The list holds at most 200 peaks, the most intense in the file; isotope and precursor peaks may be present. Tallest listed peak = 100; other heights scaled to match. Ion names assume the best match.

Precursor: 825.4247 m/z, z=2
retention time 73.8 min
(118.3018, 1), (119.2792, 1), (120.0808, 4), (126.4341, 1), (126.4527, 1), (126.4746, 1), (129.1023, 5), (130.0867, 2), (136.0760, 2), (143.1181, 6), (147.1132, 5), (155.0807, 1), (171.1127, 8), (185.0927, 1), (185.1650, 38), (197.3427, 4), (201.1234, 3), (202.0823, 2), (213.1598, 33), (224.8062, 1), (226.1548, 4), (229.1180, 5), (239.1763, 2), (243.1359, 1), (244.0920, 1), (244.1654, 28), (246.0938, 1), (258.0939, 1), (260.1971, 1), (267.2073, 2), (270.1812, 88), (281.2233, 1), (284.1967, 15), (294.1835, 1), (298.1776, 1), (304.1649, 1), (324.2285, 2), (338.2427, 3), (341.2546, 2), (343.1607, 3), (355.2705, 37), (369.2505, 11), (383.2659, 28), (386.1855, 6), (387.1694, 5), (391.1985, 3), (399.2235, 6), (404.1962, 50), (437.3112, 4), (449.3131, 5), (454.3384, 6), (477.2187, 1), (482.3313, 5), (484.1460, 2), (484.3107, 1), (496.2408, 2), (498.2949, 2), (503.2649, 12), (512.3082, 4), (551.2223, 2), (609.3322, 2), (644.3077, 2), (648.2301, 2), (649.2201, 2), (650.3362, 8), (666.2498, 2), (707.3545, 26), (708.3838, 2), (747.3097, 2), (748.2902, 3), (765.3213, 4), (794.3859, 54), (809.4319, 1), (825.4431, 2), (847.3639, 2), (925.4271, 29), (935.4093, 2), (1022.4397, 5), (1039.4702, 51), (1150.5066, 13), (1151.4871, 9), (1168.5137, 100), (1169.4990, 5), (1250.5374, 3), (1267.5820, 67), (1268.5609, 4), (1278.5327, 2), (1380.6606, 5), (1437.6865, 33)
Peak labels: 147.1132 (y1 +K), 244.1654 (y2 +P), 404.1962 (y3 +C[Carbamidomethyl]), 503.2649 (y4 +V), 650.3362 (y5 +F), 707.3545 (y6 +G), 794.3859 (y7 +S), 925.4271 (y8 +M), 1039.4702 (y9 +N), 1168.5137 (y10 +E), 1267.5820 (y11 +V), 1380.6606 (y12 +L), 1437.6865 (y13 +G), 213.1598 (b2 +VL), 270.1812 (b3 +G), 383.2659 (b4 +L), 482.3313 (b5 +V), 129.1023 (y1-H2O), 130.0867 (y1-NH3), 226.1548 (y2-H2O), 386.1855 (y3-H2O), 387.1694 (y3-NH3), 1022.4397 (y9-NH3), 1150.5066 (y10-H2O), 1151.4871 (y10-NH3), 185.1650 (a2), 355.2705 (a4), 454.3384 (a5), 143.1181 (internal LG-CO), 171.1127 (internal LG), 201.1234 (internal VE-CO), 229.1180 (internal VE), 244.0920 (internal EN), 284.1967 (internal LGL), 304.1649 (internal GFV), 343.1607 (internal VEN), 391.1985 (internal SGFV), 399.2235 (internal GLVE), 120.0808 (imm F)
Candidate peptides:
1. VLGLVENMSGFVC[Carbamidomethyl]PK, very strong
Modifications: carbamidomethylation on C13
Molecular formula: C73H120N18O21S2
Mass error: +1.9 ppm
Matched intensity: 89%
Bond coverage: 13 of 14
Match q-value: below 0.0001
From protein: Cytosolic Fe-S cluster assembly factor NBP35 (NBP35, A0A8S8ZC52)
Residues: 250-264
Organism: Sordaria macrospora
Measured neutral mass: 1648.835 Da
Order not shown by the fragments: V1-L2

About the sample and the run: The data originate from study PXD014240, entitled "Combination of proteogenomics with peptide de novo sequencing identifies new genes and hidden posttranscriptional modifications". The analysed material came from Sordaria macrospora. Experimental condition: strain: R19027 (wild type); genotype: wild type; genome: PRJNA391581; material: mycelium; time: 7 days; medium: BMM liquid medium; method: trypsin digestion, pH 8. The proteins underwent trypsin digestion.